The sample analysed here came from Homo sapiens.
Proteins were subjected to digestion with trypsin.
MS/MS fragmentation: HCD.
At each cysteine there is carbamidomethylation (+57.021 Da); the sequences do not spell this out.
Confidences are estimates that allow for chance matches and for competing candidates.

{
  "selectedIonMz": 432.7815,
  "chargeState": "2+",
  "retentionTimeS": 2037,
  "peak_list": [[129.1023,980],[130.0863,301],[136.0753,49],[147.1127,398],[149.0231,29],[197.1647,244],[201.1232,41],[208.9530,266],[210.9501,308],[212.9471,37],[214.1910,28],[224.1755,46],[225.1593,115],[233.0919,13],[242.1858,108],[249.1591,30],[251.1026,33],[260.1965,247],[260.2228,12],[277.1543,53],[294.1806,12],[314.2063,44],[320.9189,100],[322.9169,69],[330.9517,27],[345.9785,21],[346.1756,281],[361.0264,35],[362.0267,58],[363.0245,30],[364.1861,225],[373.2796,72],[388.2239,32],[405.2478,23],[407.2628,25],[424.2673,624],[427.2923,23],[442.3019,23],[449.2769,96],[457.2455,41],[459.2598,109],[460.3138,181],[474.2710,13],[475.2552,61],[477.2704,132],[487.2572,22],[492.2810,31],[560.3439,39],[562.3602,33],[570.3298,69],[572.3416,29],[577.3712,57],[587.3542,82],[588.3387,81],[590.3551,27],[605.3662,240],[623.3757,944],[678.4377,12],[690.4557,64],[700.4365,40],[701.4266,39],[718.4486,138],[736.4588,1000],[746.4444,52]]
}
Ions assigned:
147.1127  y1
260.1965  y2
373.2796  y3
460.3138  y4
623.3757  y5
736.4588  y6
242.1858  b2
405.2478  b3
492.2810  b4
605.3662  b5
718.4486  b6
129.1023  y1-H2O
130.0863  y1-NH3
442.3019  y4-H2O
224.1755  b2-H2O
225.1593  b2-NH3
388.2239  b3-NH3
474.2710  b4-H2O
475.2552  b4-NH3
587.3542  b5-H2O
588.3387  b5-NH3
294.1806  b5-H2O 2+
700.4365  b6-H2O
701.4266  b6-NH3
214.1910  a2
577.3712  a5
690.4557  a6
424.2673  p-NH3 2+
201.1232  internal SL
233.0919  internal YS-H2O
249.1591  internal LY-CO
251.1026  internal YS
277.1543  internal LY
314.2063  internal SLL
346.1756  internal LYS-H2O
364.1861  internal LYS
477.2704  internal LYSL
136.0753  Imm-Y
Candidates:
1. KLYSLLK	about even
2. KLYSILK	about even